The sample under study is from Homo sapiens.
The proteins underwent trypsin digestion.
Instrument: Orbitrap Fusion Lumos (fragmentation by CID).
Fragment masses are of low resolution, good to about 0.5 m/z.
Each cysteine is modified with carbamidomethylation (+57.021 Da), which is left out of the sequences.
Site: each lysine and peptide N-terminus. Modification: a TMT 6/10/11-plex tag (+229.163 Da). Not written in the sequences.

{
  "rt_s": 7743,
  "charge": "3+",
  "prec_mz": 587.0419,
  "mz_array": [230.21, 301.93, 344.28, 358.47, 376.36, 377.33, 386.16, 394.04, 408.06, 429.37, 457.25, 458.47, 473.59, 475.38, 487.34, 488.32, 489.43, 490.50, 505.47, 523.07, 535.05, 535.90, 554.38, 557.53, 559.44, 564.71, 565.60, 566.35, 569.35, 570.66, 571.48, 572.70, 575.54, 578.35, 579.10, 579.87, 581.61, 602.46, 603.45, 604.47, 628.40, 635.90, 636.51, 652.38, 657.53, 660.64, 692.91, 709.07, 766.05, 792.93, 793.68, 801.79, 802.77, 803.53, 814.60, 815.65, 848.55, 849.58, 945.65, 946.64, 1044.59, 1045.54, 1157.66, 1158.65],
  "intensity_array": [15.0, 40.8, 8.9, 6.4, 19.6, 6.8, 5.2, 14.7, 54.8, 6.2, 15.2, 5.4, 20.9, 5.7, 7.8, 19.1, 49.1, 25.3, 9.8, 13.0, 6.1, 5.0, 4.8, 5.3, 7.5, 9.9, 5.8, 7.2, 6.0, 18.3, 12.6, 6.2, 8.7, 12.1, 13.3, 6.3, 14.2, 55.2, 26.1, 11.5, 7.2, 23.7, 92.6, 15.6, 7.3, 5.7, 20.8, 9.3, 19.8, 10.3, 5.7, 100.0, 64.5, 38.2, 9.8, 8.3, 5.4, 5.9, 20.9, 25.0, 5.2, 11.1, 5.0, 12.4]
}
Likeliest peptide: NIKPPFDLK [very high, 99%]
Mods: only the fixed ones
Elemental formula: C75[13C]12H142N15[15N]3O19
Calculated mass: 1758.1012 Da
Mass error: +1.5 ppm
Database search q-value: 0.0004
Species: Homo sapiens
Order not fixed by the main ion series: P5-F6
Explained peaks:
- 344.28: b1
- 358.47: y1-H2O
- 376.36: y1 or y4++
- 408.06: b3++
- 429.37: a2
- 457.25: b2
- 473.59: y6++
- 489.43: y2
- 578.35: b6++
- 635.90: b7++
- 652.38: y7++
- 692.91: b8++
- 814.60: b3
- 848.55: y5
- 945.65: y6